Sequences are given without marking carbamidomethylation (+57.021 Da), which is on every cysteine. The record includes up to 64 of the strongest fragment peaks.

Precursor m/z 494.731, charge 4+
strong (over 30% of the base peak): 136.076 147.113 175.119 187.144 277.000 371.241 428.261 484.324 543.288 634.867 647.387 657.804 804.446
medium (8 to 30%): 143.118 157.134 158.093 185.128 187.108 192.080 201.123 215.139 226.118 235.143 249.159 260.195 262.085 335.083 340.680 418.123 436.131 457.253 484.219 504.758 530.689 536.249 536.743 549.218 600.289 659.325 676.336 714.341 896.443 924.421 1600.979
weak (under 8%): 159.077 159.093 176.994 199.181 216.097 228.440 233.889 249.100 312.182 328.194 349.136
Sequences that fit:
1. [+43.0058]-MCTLIDKFDEHDGPVR 99%
Modifications: carbamylation on the N-terminus | Monoisotopic mass: 1974.8928 Da | Share of listed intensity explained: 35% | Cleavages seen: 12 of 15 | From protein: Coatomer subunit alpha (COPA, P53621) | Location: 40-55 | Protein's organism: Homo sapiens | Observed mass: 1974.895 Da
Fragment ions:
158.09 y_1-NH3
175.12 y_1
335.08 b_2
340.68 y_6^2
371.24 y_3
418.12 b_3-H2O
428.26 y_4
436.13 b_3
536.25 y_9^2
543.29 y_5
549.22 b_4
600.29 y_10^2
657.80 y_11^2
714.34 y_12^2
924.42 y_8

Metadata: Sampled organism(s): Homo sapiens. Sample details: material: extracellular vesicles from monocyte-derived macrophages. Digestion protease: trypsin. Fragmented by HCD.